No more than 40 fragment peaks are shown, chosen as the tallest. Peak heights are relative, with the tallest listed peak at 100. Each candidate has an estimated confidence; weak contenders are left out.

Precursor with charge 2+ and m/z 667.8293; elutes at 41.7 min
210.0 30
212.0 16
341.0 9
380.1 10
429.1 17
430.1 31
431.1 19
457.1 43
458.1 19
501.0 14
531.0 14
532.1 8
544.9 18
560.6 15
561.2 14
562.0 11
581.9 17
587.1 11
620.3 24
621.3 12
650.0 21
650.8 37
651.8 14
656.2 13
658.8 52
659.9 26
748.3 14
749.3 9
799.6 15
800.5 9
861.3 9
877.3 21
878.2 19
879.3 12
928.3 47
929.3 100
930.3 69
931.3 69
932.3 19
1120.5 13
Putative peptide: TLGWEQYPQGR (very high)
Modifications: none
Monoisotopic mass: 1333.6415 Da
Mass error: +1.9 ppm
Bonds covered: 5 of 10
Residues whose order the peaks leave open: T1-L2, G3-W4, P8-R11
Peak labels: {"658.8": "prec-H2O 2+", "457.1": "y4", "430.1": "a4 or y7-H2O 2+", "620.3": "y5", "877.3": "y7", "560.6": "y9 2+", "748.3": "y6", "1120.5": "y9", "621.3": "y5 isotope", "587.1": "b5", "861.3": "b7-NH3"}

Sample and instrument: Digest: trypsin. Frag. method: CID. MS2 resolution: low (0.5 m/z tolerance).